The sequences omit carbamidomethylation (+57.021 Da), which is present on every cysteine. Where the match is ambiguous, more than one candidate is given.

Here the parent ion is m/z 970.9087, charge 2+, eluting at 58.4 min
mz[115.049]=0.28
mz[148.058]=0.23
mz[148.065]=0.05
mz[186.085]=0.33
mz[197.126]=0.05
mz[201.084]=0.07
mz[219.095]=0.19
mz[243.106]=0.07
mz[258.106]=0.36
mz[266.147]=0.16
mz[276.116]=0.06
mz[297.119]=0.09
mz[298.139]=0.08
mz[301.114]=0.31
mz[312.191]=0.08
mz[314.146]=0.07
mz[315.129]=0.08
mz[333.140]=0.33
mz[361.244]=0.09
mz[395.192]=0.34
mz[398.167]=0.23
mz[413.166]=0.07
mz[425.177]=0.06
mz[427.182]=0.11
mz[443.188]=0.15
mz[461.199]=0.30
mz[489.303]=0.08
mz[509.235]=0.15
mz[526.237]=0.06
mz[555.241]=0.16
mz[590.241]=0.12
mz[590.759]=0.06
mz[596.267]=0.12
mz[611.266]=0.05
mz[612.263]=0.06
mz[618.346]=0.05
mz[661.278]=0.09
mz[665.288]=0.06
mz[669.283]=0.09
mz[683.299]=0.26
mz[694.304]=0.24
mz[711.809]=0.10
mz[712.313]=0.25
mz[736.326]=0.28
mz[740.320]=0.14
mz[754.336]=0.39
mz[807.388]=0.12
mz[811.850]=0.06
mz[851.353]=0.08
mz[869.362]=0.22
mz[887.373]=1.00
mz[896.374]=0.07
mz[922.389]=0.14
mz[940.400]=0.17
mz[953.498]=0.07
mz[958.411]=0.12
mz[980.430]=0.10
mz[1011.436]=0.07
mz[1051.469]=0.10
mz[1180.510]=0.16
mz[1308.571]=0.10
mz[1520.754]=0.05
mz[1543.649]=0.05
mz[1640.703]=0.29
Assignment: (+43.01)-AADPPAENSSAPEAEQGGAE (0.99)
Calculated mass: 1939.8032 Da
Precursor mass error: -0.2 ppm
Intensity explained: 63%
Backbone bonds with an ion: 14 of 19
Neutral mass: 1939.803 Da
Order not shown by the fragments: P5-S9, P12-E13
Fragment matches:
  115.049 b1
  148.058 y1
  186.085 b2
  201.084 y2-H2O
  219.095 y2
  258.106 y3-H2O
  266.147 PPA internal
  276.116 y3
  298.139 PAE internal
  301.114 b3
  314.146 QGGA internal
  315.129 y4-H2O
  333.140 y4
  395.192 PPAE internal
  398.167 b4
  427.182 PEAE internal
  443.188 y5-H2O
  461.199 y5
  509.235 PPAEN internal
  555.241 PEAEQ internal
  590.241 y6
  596.267 PPAENS internal
  612.263 PEAEQG internal
  661.278 y7
  869.362 y9-H2O
  887.373 y9
  896.374 b9
  940.400 y10-H2O
  958.411 y10
  1543.649 y16
  1640.703 y17

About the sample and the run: Sample source (organism): Homo sapiens. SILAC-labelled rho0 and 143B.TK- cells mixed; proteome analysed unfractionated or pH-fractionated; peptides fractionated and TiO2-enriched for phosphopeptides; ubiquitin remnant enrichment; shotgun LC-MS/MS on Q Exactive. Conditions of this sample: material: cells; strain: 143B.TK- and its rho0 derivative (mixed); method: SILAC labelling, Q Exactive; silac mix: rho0 cells versus parental 143B.TK- cells. The spectra were recorded with HCD fragmentation.